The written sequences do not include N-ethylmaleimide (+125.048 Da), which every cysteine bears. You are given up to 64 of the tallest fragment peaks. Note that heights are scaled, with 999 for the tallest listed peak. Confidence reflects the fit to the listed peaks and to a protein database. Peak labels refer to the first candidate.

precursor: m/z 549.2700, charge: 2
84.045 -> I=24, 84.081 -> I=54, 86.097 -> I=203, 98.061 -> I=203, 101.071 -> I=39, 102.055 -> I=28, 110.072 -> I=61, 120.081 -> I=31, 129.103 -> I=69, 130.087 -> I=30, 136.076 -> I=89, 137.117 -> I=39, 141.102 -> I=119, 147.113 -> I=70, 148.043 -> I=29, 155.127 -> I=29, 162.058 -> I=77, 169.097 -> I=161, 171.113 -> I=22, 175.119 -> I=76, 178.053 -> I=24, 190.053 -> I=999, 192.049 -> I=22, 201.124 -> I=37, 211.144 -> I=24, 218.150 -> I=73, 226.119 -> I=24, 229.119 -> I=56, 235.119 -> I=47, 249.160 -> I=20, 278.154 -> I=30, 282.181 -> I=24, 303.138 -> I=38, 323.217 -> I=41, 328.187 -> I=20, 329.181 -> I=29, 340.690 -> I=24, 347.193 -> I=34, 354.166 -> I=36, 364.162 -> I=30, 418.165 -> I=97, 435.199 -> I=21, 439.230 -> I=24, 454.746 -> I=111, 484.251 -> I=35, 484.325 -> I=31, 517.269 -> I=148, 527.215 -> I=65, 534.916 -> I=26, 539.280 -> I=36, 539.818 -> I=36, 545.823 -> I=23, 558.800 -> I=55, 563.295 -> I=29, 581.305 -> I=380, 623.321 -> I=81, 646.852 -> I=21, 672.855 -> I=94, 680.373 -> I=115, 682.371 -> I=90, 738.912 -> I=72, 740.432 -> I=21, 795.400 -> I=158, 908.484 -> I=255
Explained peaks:
147.113	y1 +K
218.150	y2 +A
347.193	y3 +E
484.251	y4 +H
581.305	y5 +P
680.373	y6 +V
340.690	y6 2+
795.400	y7 +D
908.484	y8 +L
454.746	y8 2+
190.053	b1 +(+42.01)-M(+15.99)
303.138	b2 +L
418.165	b3 +D
129.103	y1-H2O
130.087	y1-NH3
201.124	y2-NH3
329.181	y3-H2O
563.295	y5-H2O
354.166	b3-CH4SO
162.058	a1
517.269	precursor-CH4SO 2+
229.119	int(LD)
235.119	int(PH)
328.187	int(LDV)
364.162	int(PHE)
435.199	int(PHEA)
84.045	E-H2O immonium
84.081	K-NH3 immonium
86.097	L/I immonium
102.055	E immonium
110.072	H immonium
Candidate: (+42.01)-M(+15.99)LDVPHEAK [near certain]
Mods: acetylation on the N-terminus and oxidation on M1 | Chemical formula: C47H76N12O16S | Explained intensity: 66% | Bond coverage: 8 of 8 | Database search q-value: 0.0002 | Organism: Drosophila melanogaster | Neutral mass: 1096.525 Da

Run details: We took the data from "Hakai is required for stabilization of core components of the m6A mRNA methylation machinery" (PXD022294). The specimen is from Drosophila melanogaster. Experimental condition: strain: S2R+; material: cells; silac mix: Hakai knockdown (heavy) vs lacZ control knockdown (light), forward. The protein sample was treated with trypsin for digestion. Note that the data were acquired on Q Exactive Plus with HCD fragmentation.